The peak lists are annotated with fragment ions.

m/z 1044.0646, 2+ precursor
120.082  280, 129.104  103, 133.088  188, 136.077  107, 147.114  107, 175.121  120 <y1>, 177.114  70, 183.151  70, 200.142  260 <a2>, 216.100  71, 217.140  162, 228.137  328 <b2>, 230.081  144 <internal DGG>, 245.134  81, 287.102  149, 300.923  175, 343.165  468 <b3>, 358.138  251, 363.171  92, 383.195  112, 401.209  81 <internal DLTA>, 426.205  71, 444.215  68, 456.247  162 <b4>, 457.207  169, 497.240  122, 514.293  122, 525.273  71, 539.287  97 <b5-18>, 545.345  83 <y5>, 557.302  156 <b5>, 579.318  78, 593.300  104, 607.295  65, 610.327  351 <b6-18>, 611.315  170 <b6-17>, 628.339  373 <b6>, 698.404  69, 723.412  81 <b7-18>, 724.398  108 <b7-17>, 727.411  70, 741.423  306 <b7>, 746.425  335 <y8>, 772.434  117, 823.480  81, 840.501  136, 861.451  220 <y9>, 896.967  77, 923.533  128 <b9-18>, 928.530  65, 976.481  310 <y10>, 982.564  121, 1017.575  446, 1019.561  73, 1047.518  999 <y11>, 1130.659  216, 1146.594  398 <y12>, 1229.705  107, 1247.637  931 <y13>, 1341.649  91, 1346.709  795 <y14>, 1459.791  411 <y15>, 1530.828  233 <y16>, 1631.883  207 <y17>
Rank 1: NIDLTAIVTVADDGGSSGLLR (confidence 99%)
Theoretical neutral mass: 2086.0906 Da | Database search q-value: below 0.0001 | Stretches of unproven order: N1-I2, G14-S16, S17-L20

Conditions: Experimental condition: material: bacterial cells; medium: meat simulation medium; time: exponential growth phase. enzyme=trypsin. Spectra from Q Exactive HF-X, fragmentation method HCD.